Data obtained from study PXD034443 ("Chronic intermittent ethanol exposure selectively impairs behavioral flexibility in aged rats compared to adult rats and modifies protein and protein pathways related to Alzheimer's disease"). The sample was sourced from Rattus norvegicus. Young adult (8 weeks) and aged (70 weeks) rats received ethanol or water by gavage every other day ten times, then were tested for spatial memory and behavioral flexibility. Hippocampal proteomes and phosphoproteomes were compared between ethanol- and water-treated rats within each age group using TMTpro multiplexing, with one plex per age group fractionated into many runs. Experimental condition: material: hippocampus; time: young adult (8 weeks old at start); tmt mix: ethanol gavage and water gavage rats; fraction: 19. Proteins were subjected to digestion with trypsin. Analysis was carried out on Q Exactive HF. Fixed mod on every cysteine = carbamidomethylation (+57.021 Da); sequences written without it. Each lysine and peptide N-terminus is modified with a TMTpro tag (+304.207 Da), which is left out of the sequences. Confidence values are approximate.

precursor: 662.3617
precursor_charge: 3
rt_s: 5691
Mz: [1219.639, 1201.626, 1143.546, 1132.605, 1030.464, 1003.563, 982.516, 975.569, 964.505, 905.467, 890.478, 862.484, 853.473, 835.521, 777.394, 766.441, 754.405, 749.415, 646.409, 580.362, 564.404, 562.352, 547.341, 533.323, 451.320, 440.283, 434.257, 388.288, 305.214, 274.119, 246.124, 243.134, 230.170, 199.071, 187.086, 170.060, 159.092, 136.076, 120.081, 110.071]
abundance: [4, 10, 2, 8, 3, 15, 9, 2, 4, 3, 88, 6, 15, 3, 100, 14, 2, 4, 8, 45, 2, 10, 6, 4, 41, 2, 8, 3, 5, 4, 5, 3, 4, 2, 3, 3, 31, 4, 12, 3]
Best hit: ELDDLIESWEK
Probability correct: 0.99
Elemental formula: C77[13C]14H143N15[15N]4O29; Calculated mass: 1984.0650 Da; Precursor error: -0.9 ppm; Share of listed intensity explained: 88%; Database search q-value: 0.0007; Protein's organism: Rattus norvegicus; Measured neutral mass: 1984.063 Da; Residues the ladder does not order: none
What each peak is: 159.092: imm W, 243.134: internal IE, 246.124: internal SW-28, 274.119: internal SW, 305.214: tag ion, 434.257: b1, 451.320: y1, 547.341: b2, 562.352: y2-18, 580.362: y2, 749.415: y3-17, 766.441: y3, 777.394: b4, 853.473: y4, 862.484: a5, 890.478: b5, 964.505: y5-18, 975.569: a6, 982.516: y5, 1003.563: b6, 1132.605: b7, 1201.626: b8-18, 1219.639: b8